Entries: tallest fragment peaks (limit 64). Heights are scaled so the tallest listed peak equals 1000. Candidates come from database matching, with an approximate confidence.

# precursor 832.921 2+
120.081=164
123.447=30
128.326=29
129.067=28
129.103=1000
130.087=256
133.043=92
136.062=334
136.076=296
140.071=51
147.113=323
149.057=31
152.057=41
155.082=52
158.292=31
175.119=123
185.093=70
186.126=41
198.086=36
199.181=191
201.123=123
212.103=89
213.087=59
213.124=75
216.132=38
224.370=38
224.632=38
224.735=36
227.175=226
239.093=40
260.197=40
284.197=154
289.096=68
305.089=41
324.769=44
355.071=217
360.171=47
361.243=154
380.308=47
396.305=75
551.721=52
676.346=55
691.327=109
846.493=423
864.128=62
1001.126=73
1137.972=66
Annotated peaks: y1+ (147.113), y2+ (260.197), y3+ (361.243), y8+ (846.493), y13++ (691.327), b2+ (227.175), b3+ (284.197), y1-H2O+ (129.103), y1-NH3+ (130.087), a2+ (199.181), int. GAC(cam) (289.096), int. C(cam)GS (305.089), imm. C(cam) (133.043)
Best hit: LLGAC(cam)GSC(cam)PSSTITLK - 90%
Modified residues: carbamidomethylation on C5 and carbamidomethylation on C8 | Elemental formula: C69H121N19O24S2 | Calculated monoisotopic mass: 1663.8273 Da | Backbone bonds with an ion: 6 of 15 | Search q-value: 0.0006 | Measured neutral mass: 1663.827 Da | Order not shown by the fragments: A4-C8, P9-I13

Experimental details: Recorded for this sample: organism: Bacillus sp. Digestion enzyme: trypsin.